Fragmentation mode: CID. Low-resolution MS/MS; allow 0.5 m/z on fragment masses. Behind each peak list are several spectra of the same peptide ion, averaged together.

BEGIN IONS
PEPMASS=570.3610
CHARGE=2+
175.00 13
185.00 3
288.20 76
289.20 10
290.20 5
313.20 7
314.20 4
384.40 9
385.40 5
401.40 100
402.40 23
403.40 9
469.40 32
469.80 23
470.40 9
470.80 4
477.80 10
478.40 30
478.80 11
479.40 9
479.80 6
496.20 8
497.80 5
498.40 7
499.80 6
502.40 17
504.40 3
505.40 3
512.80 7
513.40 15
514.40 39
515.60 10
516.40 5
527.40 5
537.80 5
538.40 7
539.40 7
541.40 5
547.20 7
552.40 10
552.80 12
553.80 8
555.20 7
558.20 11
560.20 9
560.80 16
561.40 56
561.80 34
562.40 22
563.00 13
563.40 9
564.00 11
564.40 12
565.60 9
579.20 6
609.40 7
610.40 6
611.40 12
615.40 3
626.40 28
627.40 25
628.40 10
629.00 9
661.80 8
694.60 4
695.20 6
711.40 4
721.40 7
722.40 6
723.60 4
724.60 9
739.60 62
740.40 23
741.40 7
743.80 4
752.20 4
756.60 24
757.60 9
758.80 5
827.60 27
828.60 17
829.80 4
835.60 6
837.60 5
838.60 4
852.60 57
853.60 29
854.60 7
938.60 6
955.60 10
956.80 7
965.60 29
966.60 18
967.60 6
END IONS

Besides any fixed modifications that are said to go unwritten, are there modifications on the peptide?
No modification to report.

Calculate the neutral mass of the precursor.
Computed: 1138.707 Da. Method: (m/z − 1.00728) × 2.

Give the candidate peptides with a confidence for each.
1. ALQAELLLLR	confident

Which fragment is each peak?
m/z 175.00: y1
m/z 288.20: y2
m/z 401.40: y3
m/z 514.40: y4
m/z 756.60: y6
m/z 827.60: y7
m/z 955.60: y8
m/z 478.40: y8^2
m/z 313.20: b3
m/z 513.40: b5
m/z 626.40: b6
m/z 739.60: b7
m/z 852.60: b8
m/z 965.60: b9
m/z 938.60: y8-17
m/z 721.40: b7-18
m/z 835.60: b8-17
m/z 384.40: b4 or y3-17
m/z 561.40: parent-18^2
m/z 402.40: y3 iso1
m/z 515.60: y4 iso1
m/z 740.40: b7 iso1
m/z 757.60: y6 iso1
m/z 828.60: y7 iso1
m/z 853.60: b8 iso1
m/z 966.60: b9 iso1

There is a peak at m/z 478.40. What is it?
At m/z 478.40 the ion is y8^2, which denotes the last 8 residues (QAELLLLR), charge 2+.